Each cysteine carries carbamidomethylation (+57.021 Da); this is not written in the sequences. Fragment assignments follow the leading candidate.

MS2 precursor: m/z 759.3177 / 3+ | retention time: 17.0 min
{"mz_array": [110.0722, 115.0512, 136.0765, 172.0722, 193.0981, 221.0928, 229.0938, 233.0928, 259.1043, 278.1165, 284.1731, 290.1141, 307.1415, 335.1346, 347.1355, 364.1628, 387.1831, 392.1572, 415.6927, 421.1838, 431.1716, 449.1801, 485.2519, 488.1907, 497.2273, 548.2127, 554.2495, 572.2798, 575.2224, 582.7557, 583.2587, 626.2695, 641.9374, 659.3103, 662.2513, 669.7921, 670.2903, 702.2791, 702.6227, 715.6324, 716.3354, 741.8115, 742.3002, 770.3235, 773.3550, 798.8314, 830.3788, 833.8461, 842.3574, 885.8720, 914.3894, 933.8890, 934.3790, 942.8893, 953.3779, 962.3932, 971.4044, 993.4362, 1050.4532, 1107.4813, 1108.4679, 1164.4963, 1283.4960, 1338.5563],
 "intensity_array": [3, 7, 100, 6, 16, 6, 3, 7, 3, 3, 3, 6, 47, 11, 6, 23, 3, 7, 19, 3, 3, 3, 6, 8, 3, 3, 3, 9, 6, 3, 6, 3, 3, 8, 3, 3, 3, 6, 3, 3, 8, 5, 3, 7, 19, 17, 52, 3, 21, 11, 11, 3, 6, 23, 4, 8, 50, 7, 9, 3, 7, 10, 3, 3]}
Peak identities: {"y2": 284.1731, "y5": 485.2519, "y6": 572.2798, "y7": 659.3103, "y8": 716.3354, "y9": 773.3550, "y9^2+": 387.1831, "y10": 830.3788, "y10^2+": 415.6927, "y11": 993.4362, "y11^2+": 497.2273, "y12": 1050.4532, "y13": 1107.4813, "y13^2+": 554.2495, "y14": 1164.4963, "y14^2+": 582.7557, "y15^2+": 626.2695, "y16": 1338.5563, "y16^2+": 669.7921, "y18^2+": 741.8115, "y19^2+": 770.3235, "y20^2+": 798.8314, "y21^2+": 842.3574, "y22^2+": 885.8720, "y23^2+": 914.3894, "y24^2+": 942.8893, "y25^2+": 971.4044, "b2": 115.0512, "b3": 172.0722, "b4": 335.1346, "b5": 392.1572, "b6": 449.1801, "b18": 1283.4960, "y21-17^2+": 833.8461, "y24-18^2+": 933.8890, "y24-17^2+": 934.3790, "y25-18^2+": 962.3932, "b6-18": 431.1716, "b7-18": 488.1907, "b8-18": 575.2224, "b9-18": 662.2513, "a4": 307.1415, "a5": 364.1628, "a6": 421.1838, "int. GY-28": 193.0981, "int. GY": 221.0928, "int. GGGS": 259.1043, "int. GGY": 278.1165, "imm(H)": 110.0722, "imm(Y)": 136.0765, "y16^2+ isotope": 670.2903}
Top hit: GGGYGGGSSGGGSSSGGGYGGGSSSGGHK (confidence 99%)
Modified residues: none; Calculated mass: 2274.9122 Da; Precursor error: +8.4 ppm; Matched intensity: 91%; Bond coverage: 23 of 28; Observed mass: 2274.931 Da; Residues the ladder does not order: G12-S13, S25-G27, H28-K29

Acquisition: Taxon: Homo sapiens. Recorded for this sample: method: Q Exactive, LC-MS/MS. The fragmentation method was HCD.